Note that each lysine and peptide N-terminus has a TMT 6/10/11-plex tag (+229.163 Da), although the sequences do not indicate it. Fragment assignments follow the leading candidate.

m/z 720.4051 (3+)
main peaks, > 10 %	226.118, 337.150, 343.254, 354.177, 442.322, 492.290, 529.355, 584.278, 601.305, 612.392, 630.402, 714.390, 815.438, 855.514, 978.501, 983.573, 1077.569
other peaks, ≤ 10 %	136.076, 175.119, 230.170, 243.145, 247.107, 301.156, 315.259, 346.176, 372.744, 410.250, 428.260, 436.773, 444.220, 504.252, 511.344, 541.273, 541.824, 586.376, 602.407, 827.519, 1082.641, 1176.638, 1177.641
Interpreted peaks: y1 at 175.119, y5 at 504.252, y6 at 601.305, y6^2 at 301.156, y7 at 714.390, y8 at 815.438, y9 at 978.501, y10 at 1077.569, y11 at 1176.638, b1 at 343.254, b2 at 442.322, b3 at 529.355, b4 at 630.402, b6 at 855.514, b7 at 983.573, b8 at 1082.641, y6-17 at 584.278, b3-18 at 511.344, b4-18 at 612.392, a1 at 315.259, a4 at 602.407, a6 at 827.519, int PQ at 226.118, int PQQ at 354.177, imm(Y) at 136.076, whole tag at 230.170, y11+i at 1177.641
Match: IVSTPQQVVYTIPGGSQR
Probability: 99%
Alternative assignments: none
PTMs: only the fixed ones | Calculated monoisotopic mass: 2158.1949 Da | Share of listed intensity explained: 84% | Bonds covered: 13 of 17 | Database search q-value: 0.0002 | From protein: Fondue, isoform B (fon, Q9VIX7) | Location: 240-257 | Taxon: Drosophila melanogaster | Measured neutral mass: 2158.193 Da | Residues the ladder does not order: P5-Q6, G14-Q17

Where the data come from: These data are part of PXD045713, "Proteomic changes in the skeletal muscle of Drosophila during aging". Taxonomy: Drosophila melanogaster. Experimental condition: run type: fraction series; strain: w1118; material: thorax (skeletal muscle), male; mixed conditions: age 1 week and 8 weeks; fraction: 2. The digestion used trypsin. The peptide ions were fragmented by HCD; the mass spectrometer was Orbitrap Fusion.